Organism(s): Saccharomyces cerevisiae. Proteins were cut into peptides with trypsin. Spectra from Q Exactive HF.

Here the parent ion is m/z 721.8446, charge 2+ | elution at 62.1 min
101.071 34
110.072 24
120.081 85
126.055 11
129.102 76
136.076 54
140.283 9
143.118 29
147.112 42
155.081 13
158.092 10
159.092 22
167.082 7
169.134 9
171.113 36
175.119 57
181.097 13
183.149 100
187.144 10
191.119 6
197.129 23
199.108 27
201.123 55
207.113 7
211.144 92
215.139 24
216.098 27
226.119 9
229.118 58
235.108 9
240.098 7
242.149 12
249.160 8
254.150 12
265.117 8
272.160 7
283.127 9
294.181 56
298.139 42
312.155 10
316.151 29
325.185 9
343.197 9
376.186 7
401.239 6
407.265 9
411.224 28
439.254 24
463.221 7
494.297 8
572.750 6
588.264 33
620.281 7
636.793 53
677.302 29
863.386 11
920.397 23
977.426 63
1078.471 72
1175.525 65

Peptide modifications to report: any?
Yes; carbamidomethylation on C10.

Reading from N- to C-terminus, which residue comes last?
Arginine [R].

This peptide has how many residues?
14 residues in total.

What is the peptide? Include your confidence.
GLPPTGGWGC(+57.02)GIDR
Conf.: 99%

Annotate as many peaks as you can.
mz,ion
1078.471,y10+
1175.525,y11+
977.426,y9+
175.119,y1+
636.793,y12++
171.113,b2+
588.264,y11++
143.118,a2+
677.302,y6+
216.098,int TGG
920.397,y8+
159.092,W immonium
863.386,y7+
158.092,y1-NH3+
620.281,y5+